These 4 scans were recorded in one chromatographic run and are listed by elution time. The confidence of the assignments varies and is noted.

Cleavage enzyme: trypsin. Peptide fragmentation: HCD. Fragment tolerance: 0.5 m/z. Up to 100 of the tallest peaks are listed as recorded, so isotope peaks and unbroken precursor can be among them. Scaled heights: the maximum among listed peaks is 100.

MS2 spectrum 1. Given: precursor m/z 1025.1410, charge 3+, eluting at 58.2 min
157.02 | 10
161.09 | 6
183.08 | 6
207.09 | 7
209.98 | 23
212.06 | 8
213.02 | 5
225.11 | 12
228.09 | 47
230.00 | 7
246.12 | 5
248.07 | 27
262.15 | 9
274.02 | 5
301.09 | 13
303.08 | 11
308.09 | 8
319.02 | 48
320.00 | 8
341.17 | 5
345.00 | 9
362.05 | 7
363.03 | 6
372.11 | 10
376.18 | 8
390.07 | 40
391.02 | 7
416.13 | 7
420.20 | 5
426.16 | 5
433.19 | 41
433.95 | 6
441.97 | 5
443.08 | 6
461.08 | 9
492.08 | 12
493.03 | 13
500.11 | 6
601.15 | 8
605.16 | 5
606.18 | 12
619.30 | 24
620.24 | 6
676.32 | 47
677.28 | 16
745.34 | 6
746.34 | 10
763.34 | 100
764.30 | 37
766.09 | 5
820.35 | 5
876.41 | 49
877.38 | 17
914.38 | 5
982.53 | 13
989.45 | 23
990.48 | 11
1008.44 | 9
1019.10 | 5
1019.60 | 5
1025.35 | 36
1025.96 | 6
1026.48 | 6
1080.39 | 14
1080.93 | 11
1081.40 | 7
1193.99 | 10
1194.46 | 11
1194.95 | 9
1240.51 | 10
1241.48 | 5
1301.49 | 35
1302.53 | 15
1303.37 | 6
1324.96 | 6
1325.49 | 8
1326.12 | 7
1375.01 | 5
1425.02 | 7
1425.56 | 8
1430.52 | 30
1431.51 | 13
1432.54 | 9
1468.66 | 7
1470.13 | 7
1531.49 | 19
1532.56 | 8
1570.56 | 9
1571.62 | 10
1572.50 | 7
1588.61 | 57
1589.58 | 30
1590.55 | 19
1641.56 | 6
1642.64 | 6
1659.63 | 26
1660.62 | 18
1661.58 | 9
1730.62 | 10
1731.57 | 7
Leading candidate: HSTVFDNLPNPD[-18.0106]DRKDYELLC[+57.0215]GDNTR
Confidence: 0.35
Close rivals: other, probability 0.65
Fragment assignments:
y3+	390.07
y10+	1240.51
y13++	820.35
y18++	1080.39
y20++	1193.99
y22++	1324.96
y24++	1425.02
y25++	1468.66
b2+	225.11
b8+	914.38
y1-H2O+	157.02
y3-H2O+	372.11
b2-H2O+	207.09
b3-H2O+	308.09
b12-H2O+	1301.49
y3+ iso1	391.02
y10+ iso1	1241.48
b12-H2O+ iso1	1302.53

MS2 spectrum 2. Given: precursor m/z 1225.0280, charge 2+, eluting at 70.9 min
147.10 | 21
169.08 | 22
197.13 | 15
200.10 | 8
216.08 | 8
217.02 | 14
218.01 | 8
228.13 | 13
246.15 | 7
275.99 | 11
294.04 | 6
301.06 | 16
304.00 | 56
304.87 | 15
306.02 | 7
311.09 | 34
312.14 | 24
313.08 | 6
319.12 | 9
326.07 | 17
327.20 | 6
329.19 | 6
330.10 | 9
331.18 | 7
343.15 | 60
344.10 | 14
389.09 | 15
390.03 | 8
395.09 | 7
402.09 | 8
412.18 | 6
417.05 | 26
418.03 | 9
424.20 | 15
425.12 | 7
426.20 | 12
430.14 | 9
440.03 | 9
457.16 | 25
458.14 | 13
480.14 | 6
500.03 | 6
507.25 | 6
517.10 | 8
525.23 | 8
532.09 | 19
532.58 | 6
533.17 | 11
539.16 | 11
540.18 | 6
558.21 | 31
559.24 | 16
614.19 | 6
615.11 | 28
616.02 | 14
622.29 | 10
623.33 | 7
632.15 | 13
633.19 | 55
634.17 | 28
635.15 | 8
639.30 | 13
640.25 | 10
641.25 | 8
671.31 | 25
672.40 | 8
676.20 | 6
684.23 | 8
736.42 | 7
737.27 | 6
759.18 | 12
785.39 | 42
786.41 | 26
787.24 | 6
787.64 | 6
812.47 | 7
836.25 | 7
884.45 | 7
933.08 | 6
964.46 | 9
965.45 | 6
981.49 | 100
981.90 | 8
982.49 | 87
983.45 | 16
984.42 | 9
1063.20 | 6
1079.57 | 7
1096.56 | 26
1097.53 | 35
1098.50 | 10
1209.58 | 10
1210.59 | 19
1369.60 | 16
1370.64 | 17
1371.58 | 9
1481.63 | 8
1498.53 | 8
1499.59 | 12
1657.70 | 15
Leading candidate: C[+39.9949]C[+57.0215]LDTC[+57.0215]GTEC[+57.0215]LDPVNITNPVK
Confidence: 0.90
Fragment assignments:
y1+	147.10
y2+	246.15
y3+	343.15
y4+	457.16
y5+	558.21
y6+	671.31
y7+	785.39
y8+	884.45
y9+	981.49
y10+	1096.56
y11+	1209.58
y12+	1369.60
b2+	304.00
b3+	417.05
b4+	532.09
b5+	633.19
y2-H2O+	228.13
y3-NH3+	326.07
y9-NH3+	964.46
y10-NH3+	1079.57
y13-NH3+	1481.63
b5-H2O+	615.11
b8-H2O+	933.08
a2+	275.99
a3+	389.09
b3+ iso1	418.03
b5-H2O+ iso1	616.02
b5+ iso1	634.17
y6+ iso1	672.40
y7+ iso1	786.41
y9-NH3+ iso1	965.45
y12+ iso1	1370.64

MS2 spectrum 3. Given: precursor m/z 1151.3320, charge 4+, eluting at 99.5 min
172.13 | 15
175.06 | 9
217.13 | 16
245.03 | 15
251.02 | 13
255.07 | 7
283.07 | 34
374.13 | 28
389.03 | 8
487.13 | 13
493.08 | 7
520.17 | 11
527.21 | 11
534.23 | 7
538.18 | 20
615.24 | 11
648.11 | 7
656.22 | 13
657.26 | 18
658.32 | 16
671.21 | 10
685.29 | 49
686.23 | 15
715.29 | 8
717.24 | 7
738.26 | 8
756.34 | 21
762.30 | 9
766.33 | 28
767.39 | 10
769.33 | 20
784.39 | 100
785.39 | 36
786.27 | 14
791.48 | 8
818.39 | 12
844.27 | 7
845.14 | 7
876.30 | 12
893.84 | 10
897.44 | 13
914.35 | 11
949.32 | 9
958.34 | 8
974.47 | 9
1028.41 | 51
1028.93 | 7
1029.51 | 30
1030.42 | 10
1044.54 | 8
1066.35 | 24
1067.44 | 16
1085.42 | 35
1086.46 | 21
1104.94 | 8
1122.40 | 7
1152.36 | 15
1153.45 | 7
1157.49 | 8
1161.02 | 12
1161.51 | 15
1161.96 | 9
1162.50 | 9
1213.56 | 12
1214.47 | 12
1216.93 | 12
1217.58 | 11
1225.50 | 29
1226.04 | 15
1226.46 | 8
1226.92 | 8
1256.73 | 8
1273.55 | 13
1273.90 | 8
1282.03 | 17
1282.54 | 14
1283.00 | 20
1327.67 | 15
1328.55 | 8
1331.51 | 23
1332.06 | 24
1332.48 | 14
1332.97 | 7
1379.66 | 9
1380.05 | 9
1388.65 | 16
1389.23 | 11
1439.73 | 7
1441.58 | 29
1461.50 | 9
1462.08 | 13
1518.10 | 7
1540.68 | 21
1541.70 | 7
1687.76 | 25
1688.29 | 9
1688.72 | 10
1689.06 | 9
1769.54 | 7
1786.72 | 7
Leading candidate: LHTDAFVPGQPFELQFLVLENEYQVFVNNK[+57.0215]PIC[+57.0215]QFAHR
Confidence: 0.65
Close rivals: LHTDAFVPGQPFELQFLVLENEYQVFVNNKPIC[+57.0215]QFAH[+57.0215]R, probability 0.05; other, probability 0.30
Fragment assignments (best match):
y1+	175.06
y6+	818.39
y8+	1028.41
y9+	1213.56
y10+	1327.67
y11+	1441.58
y12+	1540.68
y13+	1687.76
y13++	844.27
y14+	1786.72
y14++	893.84
y18++	1161.02
y19++	1225.50
y20++	1282.03
y21++	1332.06
y22++	1388.65
y23++	1462.08
b2+	251.02
b5+	538.18
b6+	685.29
b7+	784.39
b10+	1066.35
b10++	534.23
b12++	656.22
b13+	1439.73
b5-H2O+	520.17
b7-H2O+	766.33
a6+	657.26
a7+	756.34
y7-NH3+ or b16++	914.35
b6+ iso1	686.23
b7-H2O+ iso1	767.39
b7+ iso1	785.39
b10+ iso1	1067.44
y10+ iso1	1328.55
y12+ iso1	1541.70

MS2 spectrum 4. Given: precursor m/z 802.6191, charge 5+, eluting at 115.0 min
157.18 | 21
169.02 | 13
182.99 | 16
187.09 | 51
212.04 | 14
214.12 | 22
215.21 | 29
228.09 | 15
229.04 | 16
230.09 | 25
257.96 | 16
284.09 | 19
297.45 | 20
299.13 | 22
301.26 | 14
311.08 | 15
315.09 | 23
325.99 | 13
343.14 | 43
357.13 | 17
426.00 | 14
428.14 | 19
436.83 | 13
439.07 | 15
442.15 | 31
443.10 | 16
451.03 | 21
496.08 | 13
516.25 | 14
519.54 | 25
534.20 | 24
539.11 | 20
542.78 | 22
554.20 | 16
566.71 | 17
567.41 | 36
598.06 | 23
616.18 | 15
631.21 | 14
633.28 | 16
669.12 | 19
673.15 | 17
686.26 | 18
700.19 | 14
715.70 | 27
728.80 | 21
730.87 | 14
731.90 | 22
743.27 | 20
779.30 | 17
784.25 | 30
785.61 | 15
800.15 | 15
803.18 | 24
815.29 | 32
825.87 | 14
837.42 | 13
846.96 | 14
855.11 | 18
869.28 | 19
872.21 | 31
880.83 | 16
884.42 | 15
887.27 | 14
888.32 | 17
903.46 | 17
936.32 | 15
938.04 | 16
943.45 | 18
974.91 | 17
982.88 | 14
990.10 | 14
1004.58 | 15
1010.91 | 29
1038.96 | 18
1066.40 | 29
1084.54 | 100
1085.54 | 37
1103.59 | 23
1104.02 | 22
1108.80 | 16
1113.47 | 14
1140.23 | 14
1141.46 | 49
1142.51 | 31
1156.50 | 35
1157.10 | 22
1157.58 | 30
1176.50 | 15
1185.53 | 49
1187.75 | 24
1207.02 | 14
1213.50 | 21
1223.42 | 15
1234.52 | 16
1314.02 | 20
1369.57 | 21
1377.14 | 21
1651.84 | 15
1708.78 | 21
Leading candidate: unassigned